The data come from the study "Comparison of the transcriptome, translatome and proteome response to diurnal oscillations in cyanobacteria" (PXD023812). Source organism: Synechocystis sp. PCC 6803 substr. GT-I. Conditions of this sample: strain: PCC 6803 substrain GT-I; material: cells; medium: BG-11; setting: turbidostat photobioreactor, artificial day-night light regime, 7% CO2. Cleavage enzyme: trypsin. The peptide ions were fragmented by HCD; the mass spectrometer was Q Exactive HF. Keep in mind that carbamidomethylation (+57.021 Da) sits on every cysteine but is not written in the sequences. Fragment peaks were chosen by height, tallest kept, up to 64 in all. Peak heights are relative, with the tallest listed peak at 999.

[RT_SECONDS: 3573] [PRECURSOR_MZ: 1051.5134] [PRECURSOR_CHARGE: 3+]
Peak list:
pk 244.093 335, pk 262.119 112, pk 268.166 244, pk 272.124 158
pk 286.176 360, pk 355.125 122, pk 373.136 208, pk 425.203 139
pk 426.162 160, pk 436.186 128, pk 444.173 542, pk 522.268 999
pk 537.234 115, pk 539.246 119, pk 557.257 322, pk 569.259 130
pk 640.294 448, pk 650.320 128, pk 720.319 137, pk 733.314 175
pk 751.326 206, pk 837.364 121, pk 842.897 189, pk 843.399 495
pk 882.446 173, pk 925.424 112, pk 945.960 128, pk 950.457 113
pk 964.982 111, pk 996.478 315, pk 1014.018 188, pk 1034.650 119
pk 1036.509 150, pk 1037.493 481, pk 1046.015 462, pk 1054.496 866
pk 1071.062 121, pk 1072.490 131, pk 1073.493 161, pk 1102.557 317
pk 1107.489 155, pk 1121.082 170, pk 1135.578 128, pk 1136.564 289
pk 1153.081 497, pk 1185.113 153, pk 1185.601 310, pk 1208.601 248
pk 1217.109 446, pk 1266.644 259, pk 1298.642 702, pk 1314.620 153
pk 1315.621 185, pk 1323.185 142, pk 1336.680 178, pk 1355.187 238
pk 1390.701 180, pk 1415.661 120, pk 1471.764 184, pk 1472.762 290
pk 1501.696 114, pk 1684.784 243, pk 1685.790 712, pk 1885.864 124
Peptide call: DGAEALYQTIVTAM[+15.9949]QGDRPQVLELTCEK (90%)
PTMs: oxidation on M14 | Chemical formula: C133H218N36O48S2 | Calculated mass: 3151.5166 Da | Source protein: UPF0367 protein ssl1972 (ssl1972, P72925) | Protein's organism: Synechocystis sp. | Measured neutral mass: 3151.518 Da
What each peak is: b3 at 244.093; int AEA at 272.124; b4-H2O at 355.125; b4 at 373.136; b5-H2O at 426.162; y3 at 436.186; b5 at 444.173; y4 at 537.234; b6-H2O at 539.246; b6 at 557.257; y5 at 650.320; b7 at 720.319; y16++ at 945.960; y17++ at 996.478; y18-CH4SO++ at 1014.018; y18-NH3++ at 1037.493; y18++ at 1046.015; y19++ at 1102.557; y20-CH4SO++ at 1121.082; y20++ at 1153.081; y21-CH4SO++ at 1185.113; y21-NH3++ at 1208.601; y21++ at 1217.109; y22-CH4SO++ at 1266.644; y22++ at 1298.642; y23-CH4SO++ at 1323.185; y23++ at 1355.187; y24++ at 1390.701
Further peaks fit a co-eluting peptide: VVSMPSWELFETQDAAYK, 2+, precursor 1051.00. Ions: b3 at 286.176; y8 at 925.424; y9 at 1072.490; y11 at 1314.620; y14 at 1684.784